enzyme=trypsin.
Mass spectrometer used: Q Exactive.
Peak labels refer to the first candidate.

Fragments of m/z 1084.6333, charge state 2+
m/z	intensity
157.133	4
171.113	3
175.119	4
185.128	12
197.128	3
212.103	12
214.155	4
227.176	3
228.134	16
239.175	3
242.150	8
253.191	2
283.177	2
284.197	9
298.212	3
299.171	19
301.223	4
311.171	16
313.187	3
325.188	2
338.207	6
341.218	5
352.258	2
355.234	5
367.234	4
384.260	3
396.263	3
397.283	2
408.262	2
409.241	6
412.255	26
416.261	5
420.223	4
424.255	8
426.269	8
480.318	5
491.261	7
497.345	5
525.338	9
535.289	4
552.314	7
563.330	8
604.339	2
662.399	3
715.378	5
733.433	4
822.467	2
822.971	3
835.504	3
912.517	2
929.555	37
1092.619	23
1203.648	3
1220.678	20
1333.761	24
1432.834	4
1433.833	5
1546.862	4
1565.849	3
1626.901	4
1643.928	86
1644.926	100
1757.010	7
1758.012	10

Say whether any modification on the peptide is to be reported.
No reportable modification.

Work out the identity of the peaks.
175.12	y1 +R
416.26	y4 +GAI
563.33	y5 +F
662.40	y6 +V
733.43	y7 +A
929.56	y9 +PV
1092.62	y10 +Y
1220.68	y11 +Q
1333.76	y12 +L
1432.83	y13 +V
1546.86	y14 +N
1643.93	y15 +P
822.47	y15++
1757.01	y16 +L
185.13	b2 +IA
284.20	b3 +V
412.26	b4 +Q
525.34	b5 +L
835.50	b8 +PNV
1203.65	y11-NH3
1626.90	y15-NH3
157.13	a2
384.26	a4
497.35	a5
171.11	internal AV
197.13	internal PV
212.10	internal PN
214.16	internal QL-CO
228.13	internal VQ
242.15	internal QL
299.17	internal AVQ
311.17	internal PNV
325.19	internal LPN
341.22	internal VQL
367.23	internal PVAV
424.26	internal LPNV
552.31	internal PNVLQ
715.38	internal PNVLQY
822.97	y15++ iso1
1433.83	y13 iso1
1644.93	y15 iso1
1758.01	y16 iso1

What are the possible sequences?
IAVQLPNVLQYPVAVFGAIR (prob. 99%)

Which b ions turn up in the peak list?
b2, b3, b4, b5 and b8.

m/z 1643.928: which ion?
m/z 1643.928 is assigned as y15, that is, the last 15 residues (PNVLQYPVAVFGAIR), charge 1+.

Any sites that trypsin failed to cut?
Zero.

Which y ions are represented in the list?
y1, y4, y5, y6, y7, y9, y10, y11, y12, y13, y14, y15 and y16.